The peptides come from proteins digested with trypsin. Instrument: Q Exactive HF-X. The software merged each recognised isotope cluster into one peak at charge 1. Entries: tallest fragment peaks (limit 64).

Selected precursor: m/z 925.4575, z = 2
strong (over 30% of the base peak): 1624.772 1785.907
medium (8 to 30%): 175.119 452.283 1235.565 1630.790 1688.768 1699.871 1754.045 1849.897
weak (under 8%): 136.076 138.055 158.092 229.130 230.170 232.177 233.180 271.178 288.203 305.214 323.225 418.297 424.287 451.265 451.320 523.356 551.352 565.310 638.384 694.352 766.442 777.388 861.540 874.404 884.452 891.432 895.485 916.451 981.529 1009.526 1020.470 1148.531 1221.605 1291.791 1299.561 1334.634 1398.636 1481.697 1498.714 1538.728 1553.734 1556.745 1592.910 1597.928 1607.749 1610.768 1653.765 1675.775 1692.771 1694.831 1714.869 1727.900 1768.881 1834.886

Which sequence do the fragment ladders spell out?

The neutral mass of the precursor (m/z 925.4575, 2+) is 1848.900 Da.

y-ion series, C-terminus onward, starting at 19.018 (water plus a proton):
y1 175.119: +156.101 = R
y2 288.203: +113.084 = L/I
y3 451.265: +163.062 = Y
y4 565.310: +114.045 = N
y5 694.352: +129.042 = E
y ion 1299.561: +605.209 = an unread stretch
y ion 1398.636: +99.075 = V
The whole peptide (MH+) lies 451.27 above the last y ion, matching F with the terminal +304.21

We read the b series from the N-terminus, starting from a proton (1.007):
b1 452.283: +451.276 = F with the terminal +304.21
b2 551.352: +99.069 = V
b3 638.384: +87.032 = S
b4 766.442: +128.058 = Q
b5 895.485: +129.043 = E
b6 1009.526: +114.041 = N

Across the two ladders, b 1009.526 to the complement of y 694.352: 147.04 = M(+15.99)

The peptide comes out as (tmtpro)-FVSQENM(ox)ENYLR, calculated mass 1848.900 Da. The ladders do not distinguish L from I.

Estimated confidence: 99%
Peak identities:
imm. Y	136.076
y(1)-NH3	158.092
y(1)	175.119
y(2)-NH3	271.178
y(2)	288.203
cleaved tag	305.214
a(1)	424.287
y(3)	451.265
b(1)	452.283
a(2)	523.356
b(2)	551.352
y(4)	565.310
b(3)	638.384
y(5)	694.352
b(4)	766.442
y(6)-CH4SO	777.388
y(7)-CH4SO	891.432
b(5)	895.485
precursor-H2O(2+)	916.451
a(6)	981.529
b(6)	1009.526
y(8)-CH4SO	1020.470
y(9)-CH4SO	1148.531
b(8)-CH4SO	1221.605
y(10)-CH4SO	1235.565
y(10)	1299.561
y(11)-CH4SO	1334.634
y(11)	1398.636
b(10)-CH4SO	1498.714
precursor	1849.897